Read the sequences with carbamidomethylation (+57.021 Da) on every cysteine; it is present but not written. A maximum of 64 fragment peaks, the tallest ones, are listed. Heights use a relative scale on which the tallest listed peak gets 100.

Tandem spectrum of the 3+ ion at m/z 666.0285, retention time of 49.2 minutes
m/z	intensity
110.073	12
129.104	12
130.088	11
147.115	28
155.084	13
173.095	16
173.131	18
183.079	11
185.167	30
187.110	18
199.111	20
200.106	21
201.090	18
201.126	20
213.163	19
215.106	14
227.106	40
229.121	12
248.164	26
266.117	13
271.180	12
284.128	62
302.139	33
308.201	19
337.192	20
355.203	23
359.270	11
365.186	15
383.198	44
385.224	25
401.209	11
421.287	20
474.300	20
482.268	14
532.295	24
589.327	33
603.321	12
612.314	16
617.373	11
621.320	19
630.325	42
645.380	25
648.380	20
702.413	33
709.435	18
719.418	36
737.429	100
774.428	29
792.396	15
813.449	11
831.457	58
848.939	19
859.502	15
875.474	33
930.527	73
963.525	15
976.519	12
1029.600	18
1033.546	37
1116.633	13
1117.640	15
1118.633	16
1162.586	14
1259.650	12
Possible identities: {"PPILTGSAPEGTTELFHTK": "99%"}
Modifications: none
Theoretical neutral mass: 1995.0313 Da
Share of listed intensity explained: 44%
Bond coverage: 13 of 18
Termini: one end was not made by the enzyme
Residues whose order the peaks leave open: P1-I3, T5-A8
Peaks accounted for: {"147.12": "y1", "248.16": "y2", "385.22": "y3", "532.30": "y4", "645.38": "y5", "774.43": "y6", "875.47": "y7", "976.52": "y8", "1033.55": "y9", "1162.59": "y10", "1259.65": "y11", "630.33": "y11^2+", "308.20": "b3", "421.29": "b4", "737.43": "b8", "963.53": "b10", "129.10": "y1-H2O", "130.09": "y1-NH3", "621.32": "y11-H2O^2+", "648.38": "b7-H2O", "719.42": "b8-H2O", "709.44": "a8", "266.12": "internal PEG-H2O", "284.13": "internal PEG", "110.07": "Imm-H"}

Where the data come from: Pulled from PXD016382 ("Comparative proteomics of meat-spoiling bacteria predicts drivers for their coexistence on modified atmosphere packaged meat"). Recorded for this sample: material: bacterial cells; medium: meat simulation medium; time: exponential growth phase. For digestion, trypsin was used. Instrument used: Q Exactive HF-X. Fragmentation used: HCD.